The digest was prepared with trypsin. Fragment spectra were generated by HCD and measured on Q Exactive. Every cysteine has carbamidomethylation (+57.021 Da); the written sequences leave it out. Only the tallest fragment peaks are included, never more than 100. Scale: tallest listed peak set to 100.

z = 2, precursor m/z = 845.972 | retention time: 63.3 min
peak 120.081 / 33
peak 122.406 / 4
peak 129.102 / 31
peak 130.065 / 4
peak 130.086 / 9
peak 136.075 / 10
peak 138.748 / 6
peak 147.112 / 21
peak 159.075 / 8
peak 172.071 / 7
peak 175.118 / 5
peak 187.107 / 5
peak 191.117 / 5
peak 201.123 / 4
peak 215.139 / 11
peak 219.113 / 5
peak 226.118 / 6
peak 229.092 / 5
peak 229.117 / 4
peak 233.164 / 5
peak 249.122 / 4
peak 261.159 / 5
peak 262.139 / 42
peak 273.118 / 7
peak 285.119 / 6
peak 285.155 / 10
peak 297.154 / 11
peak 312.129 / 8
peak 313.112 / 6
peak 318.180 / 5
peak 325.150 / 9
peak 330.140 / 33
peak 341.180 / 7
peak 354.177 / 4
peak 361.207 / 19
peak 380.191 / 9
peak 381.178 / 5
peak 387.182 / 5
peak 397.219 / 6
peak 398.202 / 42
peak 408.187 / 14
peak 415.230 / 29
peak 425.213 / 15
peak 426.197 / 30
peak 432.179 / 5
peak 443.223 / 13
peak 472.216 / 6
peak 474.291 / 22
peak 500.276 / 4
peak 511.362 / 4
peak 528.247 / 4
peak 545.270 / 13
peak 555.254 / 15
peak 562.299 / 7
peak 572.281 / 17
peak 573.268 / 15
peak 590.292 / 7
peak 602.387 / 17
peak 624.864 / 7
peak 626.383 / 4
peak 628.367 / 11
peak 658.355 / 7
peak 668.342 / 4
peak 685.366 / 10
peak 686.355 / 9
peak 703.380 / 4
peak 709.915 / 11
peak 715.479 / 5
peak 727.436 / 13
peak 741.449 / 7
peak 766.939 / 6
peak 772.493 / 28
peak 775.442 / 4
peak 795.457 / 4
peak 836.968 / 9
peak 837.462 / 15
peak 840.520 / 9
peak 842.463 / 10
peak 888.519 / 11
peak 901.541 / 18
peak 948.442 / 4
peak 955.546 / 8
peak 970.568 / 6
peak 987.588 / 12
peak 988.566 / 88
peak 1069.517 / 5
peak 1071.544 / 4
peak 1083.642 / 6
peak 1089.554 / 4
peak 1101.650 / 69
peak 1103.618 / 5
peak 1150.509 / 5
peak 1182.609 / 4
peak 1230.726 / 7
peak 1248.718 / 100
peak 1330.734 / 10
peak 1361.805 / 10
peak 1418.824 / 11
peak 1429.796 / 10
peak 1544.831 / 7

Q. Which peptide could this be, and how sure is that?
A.
  TGNGLFLSEGLKLVDK | 99%

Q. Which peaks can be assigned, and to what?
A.
120.081,imm F
129.102,y(1)-H2O
130.086,y(1)-NH3
147.112,y(1)
159.075,b(2)
172.071,internal GN
201.123,internal LS
229.092,internal GNG
233.164,internal LF-CO
261.159,internal LF
262.139,y(2)
273.118,b(3)
285.155,internal NGL
312.129,b(4)-H2O
313.112,b(4)-NH3
318.180,internal GLF
330.140,b(4)
361.207,y(3)
415.230,a(5)
425.213,b(5)-H2O
426.197,b(5)-NH3
443.223,b(5)
474.291,y(4)
562.299,a(6)
572.281,b(6)-H2O
573.268,b(6)-NH3
590.292,b(6)
602.387,y(5)
624.864,y(11)++
685.366,b(7)-H2O
686.355,b(7)-NH3
703.380,b(7)
709.915,y(13)++
766.939,y(14)++
772.493,y(7)
836.968,parent-H2O++
837.462,parent-NH3++
901.541,y(8)
988.566,y(9)
1071.544,b(11)-H2O
1083.642,y(10)-H2O
1089.554,b(11)
1101.650,y(10)
1248.718,y(11)
1330.734,b(13)
1361.805,y(12)
1418.824,y(13)
1429.796,b(14)
1544.831,b(15)

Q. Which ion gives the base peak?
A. The annotation at m/z 1248.718 is y(11), which stands for the last 11 residues (FLSEGLKLVDK), charge 1+.

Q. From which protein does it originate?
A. Alpha-1-antitrypsin (SERPINA1, P01009), residues 138 to 153.